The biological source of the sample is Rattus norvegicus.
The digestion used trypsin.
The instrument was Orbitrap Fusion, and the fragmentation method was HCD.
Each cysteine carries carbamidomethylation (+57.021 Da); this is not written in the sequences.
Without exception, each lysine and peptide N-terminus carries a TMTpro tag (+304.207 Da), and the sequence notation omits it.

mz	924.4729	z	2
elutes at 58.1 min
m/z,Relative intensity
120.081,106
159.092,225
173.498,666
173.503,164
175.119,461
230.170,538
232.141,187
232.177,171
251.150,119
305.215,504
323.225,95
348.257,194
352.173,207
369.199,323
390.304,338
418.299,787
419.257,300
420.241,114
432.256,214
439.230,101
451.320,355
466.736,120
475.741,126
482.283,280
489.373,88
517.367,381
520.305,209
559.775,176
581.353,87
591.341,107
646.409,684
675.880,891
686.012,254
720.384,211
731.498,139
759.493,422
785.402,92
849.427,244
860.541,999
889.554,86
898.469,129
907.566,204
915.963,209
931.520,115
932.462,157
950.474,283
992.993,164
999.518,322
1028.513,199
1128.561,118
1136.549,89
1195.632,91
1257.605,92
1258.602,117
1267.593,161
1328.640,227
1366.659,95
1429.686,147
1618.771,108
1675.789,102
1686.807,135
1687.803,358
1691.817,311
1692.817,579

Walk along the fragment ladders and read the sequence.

The neutral mass is 1846.931 Da for the 2+ precursor at m/z 924.4729.

y-ion series, C-terminus onward, starting at 19.018 (water plus a proton):
y1 175.119: +156.101 = R
y2 232.141: +57.022 = G
y3 369.199: +137.058 = H
y4 482.283: +113.084 = L/I
y5 581.353: +99.070 = V
y7 898.469: +317.116 = a mass that would fit M + W
y8 999.518: +101.049 = T
y9 1128.561: +129.043 = E
y10 1257.605: +129.044 = E
y11 1328.640: +71.035 = A
y12 1429.686: +101.046 = T
How far from the last y ion to MH+? 418.25 = N with the terminal +304.21

Series: b; read from: N-terminus; start: a proton (1.007):
b1 419.257: +418.250 = N with the terminal +304.21
b2 520.305: +101.048 = T
b3 591.341: +71.036 = A
b4 720.384: +129.043 = E
b5 849.427: +129.043 = E
b6 950.474: +101.047 = T
b7 1136.549: +186.075 = W
b8 1267.593: +131.044 = M
b9 1366.659: +99.066 = V

The matched peptide reads NTAEETWMVIHGR and has a calculated mass of 1846.932 Da. Caveat: nothing in these steps tells L from I.

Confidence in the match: 0.99
Interpreted peaks:
305.22 whole tag
175.12 y1
369.20 y3
999.52 y8
419.26 b1
950.47 b6
482.28 y4
849.43 b5
1328.64 y11
159.09 immonium W
720.38 b4
915.96 prec-NH3++
520.31 b2
352.17 y3-NH3
232.14 y2
1267.59 b8
932.46 b6-H2O
1429.69 y12
898.47 y7
1128.56 y9
1258.60 y10 13C
591.34 b3
1366.66 b9
1257.61 y10
1136.55 b7
581.35 y5